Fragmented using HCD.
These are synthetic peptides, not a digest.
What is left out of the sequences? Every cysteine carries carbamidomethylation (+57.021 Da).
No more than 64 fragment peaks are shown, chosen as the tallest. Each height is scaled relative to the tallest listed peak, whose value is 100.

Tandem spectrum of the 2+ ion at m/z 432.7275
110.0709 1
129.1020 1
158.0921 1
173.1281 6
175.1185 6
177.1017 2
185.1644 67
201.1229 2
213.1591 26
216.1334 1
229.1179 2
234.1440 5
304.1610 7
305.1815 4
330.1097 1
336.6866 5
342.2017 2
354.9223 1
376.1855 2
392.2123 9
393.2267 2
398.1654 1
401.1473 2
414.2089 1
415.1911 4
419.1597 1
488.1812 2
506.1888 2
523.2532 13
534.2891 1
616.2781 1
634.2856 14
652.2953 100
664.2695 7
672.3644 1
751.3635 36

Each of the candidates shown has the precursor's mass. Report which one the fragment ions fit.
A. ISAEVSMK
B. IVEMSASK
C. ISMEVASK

B fits best.

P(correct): 0.99
Ion assignments: y2 at 234.1440; y3 at 305.1815; y4 at 392.2123; y5 at 523.2532; y6 at 652.2953; y7 at 751.3635; y7^2 at 376.1855; b2 at 213.1591; b3 at 342.2017; y1-18 at 129.1020; y2-18 at 216.1334; y6-18 at 634.2856; a2 at 185.1644; int. VE-28 at 201.1229; int. VE at 229.1179; int. EMSA at 419.1597